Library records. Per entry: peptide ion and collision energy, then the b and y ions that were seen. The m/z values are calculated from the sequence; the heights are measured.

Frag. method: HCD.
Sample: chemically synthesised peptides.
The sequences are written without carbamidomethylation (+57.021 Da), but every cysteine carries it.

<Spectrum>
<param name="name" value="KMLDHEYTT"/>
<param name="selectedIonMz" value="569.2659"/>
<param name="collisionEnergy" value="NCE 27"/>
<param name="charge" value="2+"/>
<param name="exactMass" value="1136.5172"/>
<mz>120.066 221.113 260.143 313.160 373.227 377.681 459.213 509.737 625.313 650.278 754.355 765.305 878.389 917.419 1009.430 1018.466</mz>
<intensity>250 504 65 49 79 223 512 999 251 93 449 94 235 555 364 199</intensity>
<annotation>"y1" "y2" "b2" "b5++" "b3" "b6++" "b7++" "b8++" "b5" "y5" "b6" "y6" "y7" "b7" "y8" "b8"</annotation>
</Spectrum>

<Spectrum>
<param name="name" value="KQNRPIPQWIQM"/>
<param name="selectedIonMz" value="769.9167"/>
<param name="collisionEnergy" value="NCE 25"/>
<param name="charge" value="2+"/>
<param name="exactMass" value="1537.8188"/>
<mz>150.058 278.117 391.201 481.780 527.305 574.820 631.362 695.391 705.869 737.442 802.392 962.553 1012.528 1148.632</mz>
<intensity>40 297 74 114 77 501 957 999 43 585 331 217 40 197</intensity>
<annotation>"y1" "y2" "y3" "b8++" "b4" "b9++" "b10++" "b11++" "y11++" "b6" "y6" "b8" "y8" "b9"</annotation>
</Spectrum>

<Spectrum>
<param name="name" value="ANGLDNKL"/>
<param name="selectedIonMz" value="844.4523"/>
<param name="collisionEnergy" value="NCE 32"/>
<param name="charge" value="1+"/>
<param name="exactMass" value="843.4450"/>
<mz>186.087 243.109 260.197 356.193 374.240 471.220 489.267 585.263 602.351 659.372 713.358 773.415</mz>
<intensity>377 999 509 138 734 376 495 169 119 375 259 159</intensity>
<annotation>"b2" "b3" "y2" "b4" "y3" "b5" "y4" "b6" "y5" "y6" "b7" "y7"</annotation>
</Spectrum>

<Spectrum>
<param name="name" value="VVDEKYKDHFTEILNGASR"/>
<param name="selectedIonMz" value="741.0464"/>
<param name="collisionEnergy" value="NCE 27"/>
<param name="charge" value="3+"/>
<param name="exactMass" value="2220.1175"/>
<mz>175.119 199.144 314.171 390.210 443.214 504.252 557.780 571.309 617.337 622.823 631.314 681.838 730.421 734.372 744.384 746.359 802.901 859.443 859.463 889.963 954.484 960.511 977.494 1011.998 1061.532 1107.579</mz>
<intensity>206 335 170 237 138 340 138 105 631 308 484 151 330 224 127 465 273 601 601 204 240 625 134 999 237 154</intensity>
<annotation>"y1" "b2" "b3" "y4" "b4" "y5" "b9++" "b5" "y6" "y11++" "b10++" "b11++" "y7" "b6" "y13++" "b12++" "b13++" "b14++" "y8" "y15++" "y16++" "y9" "b8" "y17++" "y18++" "y10"</annotation>
</Spectrum>

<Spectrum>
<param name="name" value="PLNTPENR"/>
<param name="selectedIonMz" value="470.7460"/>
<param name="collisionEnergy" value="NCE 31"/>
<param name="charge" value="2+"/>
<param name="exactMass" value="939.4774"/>
<mz>175.119 211.144 289.162 325.187 426.235 515.257 616.305 730.348 843.432</mz>
<intensity>202 332 142 176 70 326 262 999 337</intensity>
<annotation>"y1" "b2" "y2" "b3" "b4" "y4" "y5" "y6" "y7"</annotation>
</Spectrum>

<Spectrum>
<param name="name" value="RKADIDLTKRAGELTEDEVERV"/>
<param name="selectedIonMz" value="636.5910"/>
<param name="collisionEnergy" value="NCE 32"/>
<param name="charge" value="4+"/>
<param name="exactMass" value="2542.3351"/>
<mz>118.086 236.137 274.187 292.679 350.193 403.230 406.735 457.259 471.267 485.607 488.733 502.298 523.302 556.985 584.352 599.999 615.662 631.341 638.341 681.355 691.699 699.378 727.907 746.368 784.449 812.462 815.923 834.973 866.447 875.411 899.495 922.989 957.008 976.458 1021.529</mz>
<intensity>47 61 130 46 181 453 108 28 324 249 44 636 234 236 42 187 70 502 507 178 61 444 609 999 554 105 114 169 199 537 206 83 160 223 88</intensity>
<annotation>"y1" "b4++" "y2" "b5++" "b6++" "y3" "b7++" "b8++" "b4" "b13+++" "y8++" "y4" "b14+++" "b15+++" "b5" "b16+++" "y16+++" "y5" "b17+++" "b18+++" "y18+++" "b6" "b13++" "y6" "b14++" "b7" "y14++" "b15++" "y15++" "y7" "b16++" "y16++" "b17++" "y8" "b18++"</annotation>
</Spectrum>

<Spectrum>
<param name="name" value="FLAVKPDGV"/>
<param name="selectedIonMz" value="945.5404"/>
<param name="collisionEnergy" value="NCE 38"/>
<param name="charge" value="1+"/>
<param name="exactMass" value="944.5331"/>
<mz>175.108 261.160 290.135 332.197 387.187 431.265 515.282 656.413</mz>
<intensity>6 999 23 535 158 10 77 9</intensity>
<annotation>"y2" "b2" "y3" "b3" "y4" "b4" "y5" "b6"</annotation>
</Spectrum>

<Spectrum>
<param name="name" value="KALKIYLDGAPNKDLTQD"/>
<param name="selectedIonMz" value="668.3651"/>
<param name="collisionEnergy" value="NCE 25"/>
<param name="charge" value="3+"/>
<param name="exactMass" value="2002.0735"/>
<mz>134.045 200.139 262.103 313.223 363.151 415.779 441.318 465.730 473.292 476.235 501.249 501.803 537.321 554.402 585.848 642.869 706.917 717.466 719.357 764.430 820.972 830.550 833.400 871.496 902.478 930.453 935.525 937.997 945.577 1002.598 1058.511 1073.635 1173.538</mz>
<intensity>85 25 325 58 101 30 34 999 146 16 36 26 474 61 31 46 41 38 34 98 412 44 41 663 29 659 98 55 101 28 50 396 33</intensity>
<annotation>"y1" "b2" "y2" "b3" "y3" "b7++" "b4" "y8++" "b8++" "y4" "y9++" "b9++" "b10++" "b5" "b11++" "b12++" "b13++" "b6" "y6" "b14++" "b15++" "b7" "y7" "b16++" "y16++" "y8" "b17++" "y17++" "b8" "b9" "y10" "b10" "y11"</annotation>
</Spectrum>

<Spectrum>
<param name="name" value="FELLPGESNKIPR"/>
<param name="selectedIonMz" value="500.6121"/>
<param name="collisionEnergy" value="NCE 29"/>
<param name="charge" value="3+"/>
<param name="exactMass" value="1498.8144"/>
<mz>175.119 272.172 277.118 314.200 357.716 385.256 390.202 422.238 450.749 499.275 503.286 513.351 555.817 612.359 627.394 676.880 714.426 786.403 843.468 900.490 997.543</mz>
<intensity>4 40 246 2 9 16 87 9 30 999 7 7 180 165 9 61 20 3 5 25 92</intensity>
<annotation>"y1" "y2" "b2" "y5++" "y6++" "y3" "b3" "y7++" "y8++" "y9++" "b4" "y4" "y10++" "y11++" "y5" "y12++" "y6" "b7" "y7" "y8" "y9"</annotation>
</Spectrum>

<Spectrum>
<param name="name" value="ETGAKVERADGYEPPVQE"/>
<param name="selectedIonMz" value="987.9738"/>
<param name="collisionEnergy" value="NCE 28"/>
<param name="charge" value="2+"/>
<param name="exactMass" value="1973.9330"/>
<mz>148.060 231.098 276.119 288.119 359.156 375.187 472.240 487.251 529.267 557.778 569.293 586.320 639.310 695.318 698.336 703.831 715.362 752.357 800.884 808.899 844.418 850.418 871.463 872.929 914.447 918.420 923.453 942.500 1057.527 1114.549 1260.585 1277.612 1389.628 1406.655 1488.697 1503.707 1616.792 1699.829 1744.850</mz>
<intensity>4 5 95 12 17 5 91 8 3 2 999 21 10 7 14 54 12 163 76 7 3 150 15 10 130 11 16 13 82 15 16 68 53 475 24 30 6 45 2</intensity>
<annotation>"y1" "b2" "y2" "b3" "b4" "y3" "y4" "b5" "b10++" "b11++" "y5" "b6" "b12++" "y12++" "y6" "b13++" "b7" "b14++" "b15++" "y14++" "y15++" "b16++" "b8" "y16++" "b17++" "y8" "y17++" "b9" "b10" "b11" "y11" "b12" "y12" "b13" "y13" "b14" "y14" "b16" "y16"</annotation>
</Spectrum>